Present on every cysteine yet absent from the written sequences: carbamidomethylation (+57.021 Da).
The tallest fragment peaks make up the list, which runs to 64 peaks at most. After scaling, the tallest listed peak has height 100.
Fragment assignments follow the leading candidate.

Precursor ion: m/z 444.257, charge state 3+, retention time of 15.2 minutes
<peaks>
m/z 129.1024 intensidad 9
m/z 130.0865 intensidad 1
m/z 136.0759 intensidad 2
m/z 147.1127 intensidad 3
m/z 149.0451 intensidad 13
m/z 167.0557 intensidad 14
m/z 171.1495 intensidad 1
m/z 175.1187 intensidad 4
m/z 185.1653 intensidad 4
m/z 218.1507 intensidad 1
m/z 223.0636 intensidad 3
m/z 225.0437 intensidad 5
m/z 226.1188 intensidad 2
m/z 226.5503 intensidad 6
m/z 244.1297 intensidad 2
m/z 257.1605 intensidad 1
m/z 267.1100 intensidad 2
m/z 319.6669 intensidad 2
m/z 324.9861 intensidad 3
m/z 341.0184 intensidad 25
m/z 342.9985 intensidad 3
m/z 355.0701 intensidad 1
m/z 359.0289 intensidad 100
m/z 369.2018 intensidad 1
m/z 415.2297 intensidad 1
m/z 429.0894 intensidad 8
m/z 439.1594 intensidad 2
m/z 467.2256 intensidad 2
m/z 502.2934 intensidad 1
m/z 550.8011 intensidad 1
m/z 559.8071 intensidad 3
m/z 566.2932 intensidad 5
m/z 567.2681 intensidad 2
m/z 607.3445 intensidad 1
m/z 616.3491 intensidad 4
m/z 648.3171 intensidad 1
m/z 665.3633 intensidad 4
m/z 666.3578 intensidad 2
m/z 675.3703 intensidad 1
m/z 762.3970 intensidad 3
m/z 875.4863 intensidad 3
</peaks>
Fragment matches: 129.10 [y1-H2O]; 185.17 [a2]; 616.35 [y11²⁺]; 559.81 [y10²⁺]; 762.40 [y7]; 147.11 [y1]; 875.49 [y8]; 502.29 [y9²⁺]; 218.15 [y2]; 130.09 [y1-NH3]; 550.80 [y10-H2O²⁺]; 675.37 [y6]; 607.34 [y11-H2O²⁺]
Possible peptides:
  VLDKLSKEEAAK (90%)
Formula: C58H103N15O20 | Measured neutral mass: 1329.749 Da | Stretches of unproven order: K7-A10
Probably co-isolated: HEGDKVVVYER, charge 3, m/z 444.23; its peaks: 175.12 [y1]; 267.11 [b2]; 439.16 [b4]; 467.23 [y3]; 566.29 [y4]; 665.36 [y5]

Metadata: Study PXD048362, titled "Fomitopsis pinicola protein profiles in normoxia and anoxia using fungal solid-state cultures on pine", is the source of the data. Species: Fomitopsis pinicola. Digestion: trypsin. MS/MS acquired on Orbitrap Exploris 480.